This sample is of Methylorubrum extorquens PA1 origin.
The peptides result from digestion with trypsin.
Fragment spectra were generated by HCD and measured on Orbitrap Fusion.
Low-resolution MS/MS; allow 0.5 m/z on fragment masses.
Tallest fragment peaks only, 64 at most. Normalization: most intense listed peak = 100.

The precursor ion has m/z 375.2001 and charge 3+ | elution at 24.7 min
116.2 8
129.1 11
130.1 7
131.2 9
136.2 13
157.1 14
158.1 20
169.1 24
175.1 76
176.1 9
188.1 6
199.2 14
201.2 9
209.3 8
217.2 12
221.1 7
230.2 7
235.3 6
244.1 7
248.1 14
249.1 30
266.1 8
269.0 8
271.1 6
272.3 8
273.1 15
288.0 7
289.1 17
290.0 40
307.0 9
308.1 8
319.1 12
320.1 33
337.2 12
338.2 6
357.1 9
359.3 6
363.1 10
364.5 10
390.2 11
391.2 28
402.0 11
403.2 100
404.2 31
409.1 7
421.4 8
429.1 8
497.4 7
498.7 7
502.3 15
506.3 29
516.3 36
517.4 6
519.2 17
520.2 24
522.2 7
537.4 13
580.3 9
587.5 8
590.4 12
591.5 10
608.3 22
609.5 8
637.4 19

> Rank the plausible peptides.
QHAAEALLDR
Estimated confidence: 99%

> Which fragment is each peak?
403.2 y3 | 175.1 y1 | 290.0 y2 | 516.3 y4 | 404.2 y3 iso1 | 249.1 b2-NH3 | 169.1 b3++ | 608.3 b6 | 158.1 y1-NH3 | 519.2 b5-H2O | 273.1 y2-NH3 | 157.1 y1-H2O | 319.1 b3-H2O | 337.2 b3 | 390.2 b4-H2O | 609.5 b6 iso1 | 266.1 b2 | 517.4 y4 iso1

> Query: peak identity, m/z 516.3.
The ion y4 gives the peak at m/z 516.3; it corresponds to the last 4 residues (LLDR), charge 1+.

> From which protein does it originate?
SfnB family sulfur acquisition oxidoreductase (KEC54_20650, A0AAX3WD66), residues 314 to 323; it is shared, with other genes numbering 1.